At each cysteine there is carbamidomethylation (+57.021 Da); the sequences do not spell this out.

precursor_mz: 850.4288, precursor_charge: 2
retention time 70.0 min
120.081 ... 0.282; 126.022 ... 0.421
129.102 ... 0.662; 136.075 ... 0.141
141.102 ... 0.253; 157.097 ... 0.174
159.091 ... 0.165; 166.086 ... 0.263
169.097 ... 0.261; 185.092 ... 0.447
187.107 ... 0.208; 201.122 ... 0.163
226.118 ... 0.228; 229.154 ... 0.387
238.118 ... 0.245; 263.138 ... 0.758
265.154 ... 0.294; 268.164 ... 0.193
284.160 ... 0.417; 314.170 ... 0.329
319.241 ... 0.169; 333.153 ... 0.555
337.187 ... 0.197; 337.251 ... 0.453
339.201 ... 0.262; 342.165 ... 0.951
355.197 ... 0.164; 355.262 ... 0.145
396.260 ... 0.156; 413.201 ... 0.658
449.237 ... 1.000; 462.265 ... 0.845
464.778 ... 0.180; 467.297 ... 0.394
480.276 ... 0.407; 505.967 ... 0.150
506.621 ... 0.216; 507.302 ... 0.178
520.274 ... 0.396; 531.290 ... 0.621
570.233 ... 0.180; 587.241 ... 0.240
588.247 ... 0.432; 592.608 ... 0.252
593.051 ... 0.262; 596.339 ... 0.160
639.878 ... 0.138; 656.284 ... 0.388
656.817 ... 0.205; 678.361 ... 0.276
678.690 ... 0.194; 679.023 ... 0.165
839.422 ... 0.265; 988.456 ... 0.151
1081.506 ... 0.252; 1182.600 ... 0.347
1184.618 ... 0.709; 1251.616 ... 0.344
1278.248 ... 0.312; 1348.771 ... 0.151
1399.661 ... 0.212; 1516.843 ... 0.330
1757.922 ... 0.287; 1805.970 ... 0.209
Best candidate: (+42.01)-ADLANEEKPAVAPSVF, near certain, 99%
Calculated monoisotopic mass: 1698.8465 Da
Error: -2.0 ppm
Bonds covered: 8 of 15
What each peak is: y1 = 166.086, y2 = 265.154, y4 = 449.237, y5 = 520.274, b3 = 342.165, b4 = 413.201, b6 = 656.284, b10 = 1081.506, b12 = 1251.616, a3 = 314.170, internal PAV = 268.164, internal PSV = 284.160, internal EKP-H2O = 337.187, internal PAVA = 339.201, internal EKP = 355.197, internal KPAV = 396.260, immonium F = 120.081

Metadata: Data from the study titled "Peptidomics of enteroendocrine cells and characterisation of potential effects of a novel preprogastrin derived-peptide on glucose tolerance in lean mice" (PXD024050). The biological material was derived from Mus musculus. Sample preparation did not include digestion with a protease. Measured on Q Exactive.